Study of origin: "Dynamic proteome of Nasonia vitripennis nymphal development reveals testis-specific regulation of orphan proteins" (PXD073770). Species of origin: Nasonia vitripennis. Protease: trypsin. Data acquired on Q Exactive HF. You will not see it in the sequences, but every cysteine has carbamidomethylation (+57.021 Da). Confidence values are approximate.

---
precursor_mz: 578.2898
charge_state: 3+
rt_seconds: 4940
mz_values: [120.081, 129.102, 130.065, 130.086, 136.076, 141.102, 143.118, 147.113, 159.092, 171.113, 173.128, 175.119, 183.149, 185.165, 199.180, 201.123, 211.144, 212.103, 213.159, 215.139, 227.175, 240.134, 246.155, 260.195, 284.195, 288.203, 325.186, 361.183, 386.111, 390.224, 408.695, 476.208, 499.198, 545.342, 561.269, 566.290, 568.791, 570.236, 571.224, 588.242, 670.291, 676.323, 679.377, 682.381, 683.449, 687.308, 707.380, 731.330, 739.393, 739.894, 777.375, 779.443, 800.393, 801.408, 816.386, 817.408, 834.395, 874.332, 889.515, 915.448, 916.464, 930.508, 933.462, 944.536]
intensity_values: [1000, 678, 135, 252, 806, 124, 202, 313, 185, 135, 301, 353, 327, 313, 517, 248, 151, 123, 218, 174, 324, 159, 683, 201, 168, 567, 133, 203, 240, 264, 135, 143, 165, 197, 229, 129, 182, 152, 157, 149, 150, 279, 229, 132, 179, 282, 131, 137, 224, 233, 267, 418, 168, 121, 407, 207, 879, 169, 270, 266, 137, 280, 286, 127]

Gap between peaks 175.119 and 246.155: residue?
Delta = 71.036; match: alanine (A) (residue mass 71.037).

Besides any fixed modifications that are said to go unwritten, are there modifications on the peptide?
No.

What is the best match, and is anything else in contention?
ENCIAVIVGTVTDDAR
Confidence in the match: near certain, 99%

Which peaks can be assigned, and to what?
y1	175.119
y2	246.155
int(IAV)	284.195
y3	361.183
b3-H2O	386.111
y8-H2O^2+	408.695
y4	476.208
b4-H2O	499.198
b5-H2O	570.236
b5-NH3	571.224
b5	588.242
b6-NH3	670.291
y6	676.323
b6	687.308
y7	777.375
b7	800.393
y8-H2O	816.386
y8	834.395
y9-H2O	915.448
y9	933.462

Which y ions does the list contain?
y1, y2, y3, y4, y6, y7, y8 and y9.